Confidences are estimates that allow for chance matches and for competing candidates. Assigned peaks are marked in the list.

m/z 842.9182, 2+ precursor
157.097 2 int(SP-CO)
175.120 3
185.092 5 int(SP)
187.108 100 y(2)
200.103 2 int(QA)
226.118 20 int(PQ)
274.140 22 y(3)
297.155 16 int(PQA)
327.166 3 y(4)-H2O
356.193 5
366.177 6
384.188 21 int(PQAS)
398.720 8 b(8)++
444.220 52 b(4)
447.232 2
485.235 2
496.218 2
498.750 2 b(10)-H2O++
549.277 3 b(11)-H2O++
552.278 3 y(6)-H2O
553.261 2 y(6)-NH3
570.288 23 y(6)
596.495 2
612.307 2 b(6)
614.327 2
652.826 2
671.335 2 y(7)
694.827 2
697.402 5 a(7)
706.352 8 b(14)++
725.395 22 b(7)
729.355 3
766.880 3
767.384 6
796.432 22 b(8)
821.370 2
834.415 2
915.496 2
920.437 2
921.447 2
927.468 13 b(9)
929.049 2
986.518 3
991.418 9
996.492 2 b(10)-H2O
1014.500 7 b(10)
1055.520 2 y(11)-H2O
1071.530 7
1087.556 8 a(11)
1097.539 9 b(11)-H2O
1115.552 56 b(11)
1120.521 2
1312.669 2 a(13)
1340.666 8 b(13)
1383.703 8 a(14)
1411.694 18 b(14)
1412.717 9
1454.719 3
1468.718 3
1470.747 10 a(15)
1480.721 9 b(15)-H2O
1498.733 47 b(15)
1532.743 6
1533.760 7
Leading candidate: RTADPAIAMSTPQASPA
Confidence in the match: confident, 99%
Modified residues: none
Elemental formula: C70H117N21O25S
Monoisotopic mass: 1683.8250 Da
Bond coverage: 10 of 16
Protein's organism: Synechocystis sp.
Residues whose order the peaks leave open: R1-D4, P5-A6, P12-Q13, P16-A17

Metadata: Source species: Synechocystis sp. PCC 6803 substr. GT-I. The sample: strain: PCC 6803 substrain GT-I; material: cells; medium: BG-11; setting: turbidostat photobioreactor, artificial day-night light regime, 7% CO2. Proteolysis: trypsin. These are HCD spectra acquired on Q Exactive HF.